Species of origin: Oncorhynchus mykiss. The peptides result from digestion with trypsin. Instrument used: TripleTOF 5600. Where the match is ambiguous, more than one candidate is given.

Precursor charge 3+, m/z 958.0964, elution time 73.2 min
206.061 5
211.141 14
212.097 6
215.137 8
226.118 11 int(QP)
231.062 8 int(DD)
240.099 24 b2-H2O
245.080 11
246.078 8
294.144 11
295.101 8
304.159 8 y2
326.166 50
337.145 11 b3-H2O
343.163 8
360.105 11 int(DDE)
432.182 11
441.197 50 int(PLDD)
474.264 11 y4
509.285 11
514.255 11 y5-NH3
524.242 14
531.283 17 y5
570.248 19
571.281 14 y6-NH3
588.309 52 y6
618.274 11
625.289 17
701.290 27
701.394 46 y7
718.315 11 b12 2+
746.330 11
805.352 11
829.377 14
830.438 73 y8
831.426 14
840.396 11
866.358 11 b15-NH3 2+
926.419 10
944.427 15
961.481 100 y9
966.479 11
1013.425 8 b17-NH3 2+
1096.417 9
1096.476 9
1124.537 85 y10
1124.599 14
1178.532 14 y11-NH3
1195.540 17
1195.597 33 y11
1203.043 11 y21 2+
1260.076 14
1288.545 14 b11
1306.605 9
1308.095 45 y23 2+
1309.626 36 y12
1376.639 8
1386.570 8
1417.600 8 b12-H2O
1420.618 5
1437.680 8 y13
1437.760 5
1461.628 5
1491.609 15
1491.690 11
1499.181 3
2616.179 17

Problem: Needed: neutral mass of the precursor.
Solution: Neutral mass: 2871.267 Da; formula: (m/z − 1.00728) × 3.

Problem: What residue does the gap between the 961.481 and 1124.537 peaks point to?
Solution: The gap amounts to 163.056; the matching residue is tyrosine (Y) at residue mass 163.063.

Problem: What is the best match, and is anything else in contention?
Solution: {"EQPLDDEMKDSFQNAYMELGGLGER": "99%"}

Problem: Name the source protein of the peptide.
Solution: Sodium/potassium-transporting ATPase subunit alpha-1 (GSONMT00000244001, A0A060XBB8), residues 529 to 553 (shared; other genes: 4).